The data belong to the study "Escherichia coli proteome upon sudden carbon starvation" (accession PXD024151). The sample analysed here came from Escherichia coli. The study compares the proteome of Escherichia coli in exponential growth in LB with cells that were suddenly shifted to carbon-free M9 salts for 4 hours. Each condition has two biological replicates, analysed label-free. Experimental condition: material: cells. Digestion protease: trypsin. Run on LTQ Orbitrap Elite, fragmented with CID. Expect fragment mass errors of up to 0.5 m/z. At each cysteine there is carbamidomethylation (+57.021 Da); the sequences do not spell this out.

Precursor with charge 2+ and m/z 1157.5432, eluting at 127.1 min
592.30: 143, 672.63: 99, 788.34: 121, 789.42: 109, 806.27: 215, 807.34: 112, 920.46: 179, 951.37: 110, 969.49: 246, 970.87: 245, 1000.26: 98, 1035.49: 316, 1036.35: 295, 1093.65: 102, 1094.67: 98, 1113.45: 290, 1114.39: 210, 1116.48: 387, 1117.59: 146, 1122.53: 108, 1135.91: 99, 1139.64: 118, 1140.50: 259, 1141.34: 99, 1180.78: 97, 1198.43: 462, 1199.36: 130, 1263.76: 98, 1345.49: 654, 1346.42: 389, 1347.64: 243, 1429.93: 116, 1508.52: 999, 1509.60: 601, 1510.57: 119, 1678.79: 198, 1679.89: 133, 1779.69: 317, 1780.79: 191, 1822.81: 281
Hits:
1) SNYAVTGLYFYDNDVVQM(ox)AK	99%
Chemical formula: C104H152N24O34S | Calculated monoisotopic mass: 2313.0623 Da | Error: +4.1 ppm | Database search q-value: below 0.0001 | Source protein: Glucose-1-phosphate thymidylyltransferase 1 (rfbA, P37744) | Species: Escherichia coli | Measured neutral mass: 2313.072 Da | Order not shown by the fragments: S1-V5, G7-L8, N13-V15, V16-K20
Interpreted peaks: y5+ at 592.30; y7-H2O+ or b8-H2O+ at 788.34; y7+ or b8+ at 806.27; y8+ at 920.46; b9-H2O+ at 951.37; b9+ at 969.49; y9+ at 1035.49; b10+ at 1116.48; b10+ M+1 at 1117.59; y10+ at 1198.43; y10+ M+1 at 1199.36; y11+ at 1345.49; y11+ M+1 at 1346.42; y12+ at 1508.52; y12+ M+1 at 1509.60; y14+ at 1678.79; y14+ M+1 at 1679.89; y15+ at 1779.69; y15+ M+1 at 1780.79